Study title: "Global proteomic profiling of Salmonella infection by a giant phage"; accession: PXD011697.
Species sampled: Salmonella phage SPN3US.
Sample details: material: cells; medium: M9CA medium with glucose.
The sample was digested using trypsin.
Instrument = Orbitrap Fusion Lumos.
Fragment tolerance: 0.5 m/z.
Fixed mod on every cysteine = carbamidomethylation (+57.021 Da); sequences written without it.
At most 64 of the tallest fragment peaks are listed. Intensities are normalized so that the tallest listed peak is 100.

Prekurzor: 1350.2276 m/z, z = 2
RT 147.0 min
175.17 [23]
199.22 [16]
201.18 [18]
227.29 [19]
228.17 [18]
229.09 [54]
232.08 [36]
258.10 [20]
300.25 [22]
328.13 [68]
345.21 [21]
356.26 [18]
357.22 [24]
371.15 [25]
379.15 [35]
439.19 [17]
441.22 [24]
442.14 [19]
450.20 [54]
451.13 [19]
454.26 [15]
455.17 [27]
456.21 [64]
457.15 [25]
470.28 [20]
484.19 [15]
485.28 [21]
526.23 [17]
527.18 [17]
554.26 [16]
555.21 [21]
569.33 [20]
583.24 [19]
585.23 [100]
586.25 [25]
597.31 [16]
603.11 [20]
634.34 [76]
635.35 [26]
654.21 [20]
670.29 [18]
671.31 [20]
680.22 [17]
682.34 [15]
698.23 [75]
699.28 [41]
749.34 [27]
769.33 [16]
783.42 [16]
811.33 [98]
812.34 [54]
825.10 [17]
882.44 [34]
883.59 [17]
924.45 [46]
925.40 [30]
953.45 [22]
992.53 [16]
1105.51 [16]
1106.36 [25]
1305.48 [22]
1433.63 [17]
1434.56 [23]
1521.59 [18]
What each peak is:
175.17  y1
232.08  y2
379.15  y3
450.20  y4
634.34  y6
749.34  y7
1105.51  y10
1305.48  y12
1433.63  y14
455.17  b4
554.26  b5
682.34  b6
811.33  b7
924.45  b8
199.22  a2
526.23  a5
783.42  a7
451.13  y4 iso1
635.35  y6 iso1
812.34  b7 iso1
925.40  b8 iso1
Assignment: ILPMVQEILAASGASLNEIDALAFGR (prob. 99%)
PTMs: none | Explained intensity: 38% | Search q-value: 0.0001 | Measured neutral mass: 2698.441 Da